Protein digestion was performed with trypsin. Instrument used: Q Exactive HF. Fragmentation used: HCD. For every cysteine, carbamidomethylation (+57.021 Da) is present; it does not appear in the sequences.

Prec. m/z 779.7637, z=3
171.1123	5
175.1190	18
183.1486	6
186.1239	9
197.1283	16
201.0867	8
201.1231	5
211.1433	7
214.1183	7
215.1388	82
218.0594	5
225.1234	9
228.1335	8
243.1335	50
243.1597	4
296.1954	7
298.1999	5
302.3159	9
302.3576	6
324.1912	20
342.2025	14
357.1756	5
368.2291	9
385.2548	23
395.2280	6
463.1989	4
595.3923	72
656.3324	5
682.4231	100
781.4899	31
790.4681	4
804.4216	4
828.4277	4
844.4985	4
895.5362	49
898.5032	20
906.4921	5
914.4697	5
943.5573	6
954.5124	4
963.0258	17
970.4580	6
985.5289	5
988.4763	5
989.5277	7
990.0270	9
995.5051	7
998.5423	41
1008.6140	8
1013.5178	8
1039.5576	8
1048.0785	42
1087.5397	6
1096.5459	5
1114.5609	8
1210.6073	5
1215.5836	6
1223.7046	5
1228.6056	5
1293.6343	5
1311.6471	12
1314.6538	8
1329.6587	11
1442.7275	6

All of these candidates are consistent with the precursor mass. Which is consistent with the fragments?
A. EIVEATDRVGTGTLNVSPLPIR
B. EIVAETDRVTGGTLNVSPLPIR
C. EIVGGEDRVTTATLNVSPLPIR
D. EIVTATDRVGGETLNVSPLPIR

Choice B, EIVAETDRVTGGTLNVSPLPIR. Matched b and y ion counts: 20 for A, 23 for B, 16 for C and 17 for D.

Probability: 99%
Interpreted peaks:
171.1123: internal VA
175.1190: y1
183.1486: internal PL-CO
186.1239: internal NV-CO
201.0867: internal AE
201.1231: internal VT
211.1433: internal PL
214.1183: internal NV
215.1388: a2
225.1234: b2-H2O
228.1335: internal LN
243.1335: b2
298.1999: y5 2+
324.1912: b3-H2O
342.2025: b3
368.2291: y3-NH3
385.2548: y3
395.2280: b4-H2O
595.3923: y5
656.3324: b13-H2O 2+
682.4231: y6
781.4899: y7
790.4681: y15 2+
828.4277: b16 2+
895.5362: y8
898.5032: y17 2+
914.4697: b8
954.5124: y18-NH3 2+
963.0258: y18 2+
985.5289: a9
989.5277: y19-H2O 2+
990.0270: y19-NH3 2+
995.5051: b9-H2O
998.5423: y19 2+
1008.6140: y9
1013.5178: b9
1039.5576: y20-NH3 2+
1048.0785: y20 2+
1096.5459: b10-H2O
1114.5609: b10
1210.6073: b12-H2O
1223.7046: y12
1228.6056: b12
1311.6471: b13-H2O
1329.6587: b13
1442.7275: b14